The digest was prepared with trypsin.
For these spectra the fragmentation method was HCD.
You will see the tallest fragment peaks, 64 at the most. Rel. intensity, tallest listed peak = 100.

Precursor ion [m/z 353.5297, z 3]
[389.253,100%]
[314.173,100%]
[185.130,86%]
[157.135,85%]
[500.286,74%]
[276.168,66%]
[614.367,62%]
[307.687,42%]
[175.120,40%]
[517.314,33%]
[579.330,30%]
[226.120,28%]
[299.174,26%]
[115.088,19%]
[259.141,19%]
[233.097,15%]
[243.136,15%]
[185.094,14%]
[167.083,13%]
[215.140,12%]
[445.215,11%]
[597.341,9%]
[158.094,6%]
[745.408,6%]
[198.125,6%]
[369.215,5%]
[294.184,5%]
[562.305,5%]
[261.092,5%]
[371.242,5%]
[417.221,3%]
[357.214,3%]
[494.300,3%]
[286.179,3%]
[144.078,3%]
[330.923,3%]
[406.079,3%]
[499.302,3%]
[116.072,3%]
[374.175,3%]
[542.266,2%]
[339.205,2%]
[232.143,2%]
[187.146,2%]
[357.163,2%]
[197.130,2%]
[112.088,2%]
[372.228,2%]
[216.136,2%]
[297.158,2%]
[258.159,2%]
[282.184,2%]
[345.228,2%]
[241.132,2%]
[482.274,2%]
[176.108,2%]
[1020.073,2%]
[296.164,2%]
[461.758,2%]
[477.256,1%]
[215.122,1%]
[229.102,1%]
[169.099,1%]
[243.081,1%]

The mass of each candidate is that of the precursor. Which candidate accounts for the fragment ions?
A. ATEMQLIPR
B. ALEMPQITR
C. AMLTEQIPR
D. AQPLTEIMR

Candidate B.

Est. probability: 0.99
Ion assignments:
175.120	y1 +R
276.168	y2 +T
389.253	y3 +I
517.314	y4 +Q
614.367	y5 +P
307.687	y5^2
745.408	y6 +M
185.130	b2 +AL
314.173	b3 +E
445.215	b4 +M
542.266	b5 +P
158.094	y1-NH3
258.159	y2-H2O
259.141	y2-NH3
371.242	y3-H2O
372.228	y3-NH3
499.302	y4-H2O
500.286	y4-NH3
597.341	y5-NH3
299.174	y5-NH3^2
296.164	b3-H2O
157.135	a2
286.179	a3
417.221	a4
187.146	int. IT-CO
197.130	int. IT-H2O
198.125	int. PQ-CO
215.140	int. IT
226.120	int. PQ
229.102	int. MP
233.097	int. EM-CO
243.081	int. EM-H2O
243.136	int. LE
261.092	int. EM
339.205	int. PQI
357.163	int. MPQ
374.175	int. LEM
112.088	R-NH3 immonium